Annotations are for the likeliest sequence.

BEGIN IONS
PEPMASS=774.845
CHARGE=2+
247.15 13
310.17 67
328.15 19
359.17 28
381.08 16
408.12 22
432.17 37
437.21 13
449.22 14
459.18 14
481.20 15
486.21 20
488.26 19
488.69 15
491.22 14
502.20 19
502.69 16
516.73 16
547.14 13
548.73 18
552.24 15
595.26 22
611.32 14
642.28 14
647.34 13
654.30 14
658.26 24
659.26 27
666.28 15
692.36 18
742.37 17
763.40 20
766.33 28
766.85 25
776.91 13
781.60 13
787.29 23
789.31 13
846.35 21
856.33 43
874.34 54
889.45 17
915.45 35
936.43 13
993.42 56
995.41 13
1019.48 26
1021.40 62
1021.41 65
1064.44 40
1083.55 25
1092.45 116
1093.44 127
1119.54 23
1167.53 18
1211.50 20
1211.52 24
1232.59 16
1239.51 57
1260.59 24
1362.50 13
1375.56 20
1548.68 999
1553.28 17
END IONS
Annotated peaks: 310.17 is y2, 432.17 is b3, 437.21 is y7-H2O^2, 502.20 is b8-H2O^2, 502.69 is b8-NH3^2, 658.26 is b5, 766.33 is prec-NH3^2, 787.29 is b6, 856.33 is b7-H2O, 874.34 is b7, 993.42 is a8, 1021.40 is b8, 1064.44 is a9, 1092.45 is b9, 1093.44 is b9 iso1, 1239.51 is b10, 1548.68 is prec
Interpretation: C[+57.0215]DRPEESFAFYK
Estimated probability: 0.99
Modifications: carbamidomethylation on C1
Calculated mass: 1547.6715 Da
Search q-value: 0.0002
Protein: Protein SPATA31F3 (Spata31f3, Q80YD3)
Order not shown by the fragments: C1-R3, P4-E5, Y11-K12

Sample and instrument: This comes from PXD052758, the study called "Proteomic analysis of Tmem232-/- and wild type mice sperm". The sample was taken from Mus musculus. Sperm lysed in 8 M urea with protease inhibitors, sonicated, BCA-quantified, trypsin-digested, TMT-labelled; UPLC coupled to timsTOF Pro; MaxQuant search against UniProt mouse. Experimental condition: material: sperm from caudal epididymis; time: 8 weeks old; multiplexed genotypes: Tmem232 knockout and wild type. The proteins had been digested by trypsin. Instrument used: timsTOF Pro. Where isotope peaks gave a fragment's charge, it was converted to its singly charged m/z.